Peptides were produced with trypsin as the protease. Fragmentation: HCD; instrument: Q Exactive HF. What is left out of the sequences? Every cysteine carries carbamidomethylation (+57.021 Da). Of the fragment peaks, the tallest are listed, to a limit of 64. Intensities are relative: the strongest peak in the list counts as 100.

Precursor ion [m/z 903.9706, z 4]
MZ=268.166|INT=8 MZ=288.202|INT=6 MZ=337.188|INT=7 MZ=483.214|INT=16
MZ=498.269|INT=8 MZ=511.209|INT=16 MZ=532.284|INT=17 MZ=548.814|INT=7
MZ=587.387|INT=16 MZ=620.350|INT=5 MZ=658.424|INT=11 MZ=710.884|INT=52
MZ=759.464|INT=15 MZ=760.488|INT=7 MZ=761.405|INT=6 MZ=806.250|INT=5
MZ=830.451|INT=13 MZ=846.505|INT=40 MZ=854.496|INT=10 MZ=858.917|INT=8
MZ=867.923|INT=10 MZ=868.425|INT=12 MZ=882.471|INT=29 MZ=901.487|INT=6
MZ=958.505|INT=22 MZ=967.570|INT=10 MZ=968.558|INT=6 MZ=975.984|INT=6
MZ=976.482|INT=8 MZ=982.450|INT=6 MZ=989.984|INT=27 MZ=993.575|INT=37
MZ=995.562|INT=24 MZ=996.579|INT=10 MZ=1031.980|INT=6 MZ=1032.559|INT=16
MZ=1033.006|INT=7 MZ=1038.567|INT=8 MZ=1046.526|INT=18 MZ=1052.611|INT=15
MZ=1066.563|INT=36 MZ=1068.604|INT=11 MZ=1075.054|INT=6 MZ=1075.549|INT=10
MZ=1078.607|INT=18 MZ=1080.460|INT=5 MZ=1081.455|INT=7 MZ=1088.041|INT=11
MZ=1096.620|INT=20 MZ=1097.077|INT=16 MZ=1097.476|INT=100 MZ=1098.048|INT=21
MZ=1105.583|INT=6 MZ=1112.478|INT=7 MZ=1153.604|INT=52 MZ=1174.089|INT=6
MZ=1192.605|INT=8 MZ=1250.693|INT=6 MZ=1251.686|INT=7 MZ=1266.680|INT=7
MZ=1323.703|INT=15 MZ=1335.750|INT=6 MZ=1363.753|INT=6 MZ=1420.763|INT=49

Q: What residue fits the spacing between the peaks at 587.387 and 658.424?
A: The difference is 71.037, which corresponds to alanine (A), residue mass 71.037.

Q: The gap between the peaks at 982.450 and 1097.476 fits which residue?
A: The peaks are 115.026 apart, matching aspartate (D) with residue mass 115.027.

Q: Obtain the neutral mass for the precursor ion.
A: Result 3611.853 Da; calc: (m/z − 1.00728) × 4.

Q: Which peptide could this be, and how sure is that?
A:
* VCNHPNLFDPRPVTSPFITPGICFSTASLVLR (very strong, 99%)

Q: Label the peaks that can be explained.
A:
  1097.48 b9+
  710.88 y13++
  1153.60 y10+
  1420.76 y13+
  846.51 y8+
  993.58 y9+
  882.47 y16-H2O++
  989.98 b17++
  1046.53 b18++
  483.21 b8-NH3++
  511.21 b4+
  587.39 y5+
  759.46 y7+
  1323.70 y12+
  868.43 b15++ iso1
  658.42 y6+
  1088.04 b19-H2O++
  867.92 b15++
  1075.55 y20-NH3++ iso1
  858.92 b15-H2O++
  268.17 PGI internal
  1266.68 y11+
  1081.46 b9-NH3+ iso1
  1174.09 b21++
  982.45 b8+
  288.20 y2+
  1075.05 y20-NH3++
  761.41 y14++
  1080.46 b9-NH3+

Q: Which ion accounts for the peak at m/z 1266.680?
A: Identity of m/z 1266.680: y11+ - the last 11 residues (ICFSTASLVLR), charge 1+.